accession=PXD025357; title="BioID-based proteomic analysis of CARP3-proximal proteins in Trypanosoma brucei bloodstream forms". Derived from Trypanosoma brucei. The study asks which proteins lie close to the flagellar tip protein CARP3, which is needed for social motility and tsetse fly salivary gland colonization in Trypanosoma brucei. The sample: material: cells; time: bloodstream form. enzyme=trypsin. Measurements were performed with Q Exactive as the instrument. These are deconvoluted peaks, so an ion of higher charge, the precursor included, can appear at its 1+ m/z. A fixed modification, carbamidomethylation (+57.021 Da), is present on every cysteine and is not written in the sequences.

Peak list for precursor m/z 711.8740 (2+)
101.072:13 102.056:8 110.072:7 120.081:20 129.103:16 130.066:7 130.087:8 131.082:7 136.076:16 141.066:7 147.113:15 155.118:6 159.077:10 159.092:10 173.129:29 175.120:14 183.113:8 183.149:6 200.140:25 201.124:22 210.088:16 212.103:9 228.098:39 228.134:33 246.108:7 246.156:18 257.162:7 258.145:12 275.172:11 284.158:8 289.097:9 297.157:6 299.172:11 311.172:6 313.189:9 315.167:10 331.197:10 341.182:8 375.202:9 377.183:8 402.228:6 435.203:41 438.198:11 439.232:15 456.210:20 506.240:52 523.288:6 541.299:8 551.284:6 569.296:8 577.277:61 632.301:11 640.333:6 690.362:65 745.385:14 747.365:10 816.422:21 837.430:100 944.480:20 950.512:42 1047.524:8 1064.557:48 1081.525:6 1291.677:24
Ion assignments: 837.430 y7, 690.362 y6, 577.277 y5, 506.240 y4, 1064.557 y9, 950.512 y8, 435.203 y3, 228.098 b3-H2O, 228.134 int. LN, 173.129 int. SL-CO, 200.140 int. LN-CO, 201.124 int. SL, 120.081 imm. F, 456.210 b5-NH3, 129.103 y1-H2O, 147.113 y1, 101.072 imm. Q, 258.145 y2-NH3, 275.172 y2, 315.167 int. SLN, 159.077 b2, 375.202 int. NLF, 289.097 int. CQ, 341.182 b4-H2O, 183.113 int. SL-H2O, 569.296 b6-NH3, 1047.524 y9-NH3, 130.087 y1-NH3, 257.162 y2-H2O, 246.108 b3, 141.066 b2-H2O, 131.082 a2, 297.157 int. SLN-H2O
Proposed peptide: GTSLNLFLAACQK (secure)
Mods: only the fixed ones; Formula: C62H103N17O19S; Cleavages seen: 11 of 12; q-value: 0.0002; Source protein: Protein kinase A regulatory subunit (Tb11.02.2210, Q385V6); Location: 5-17; Precursor neutral mass: 1421.733 Da; Order not fixed by the main ion series: G1-T2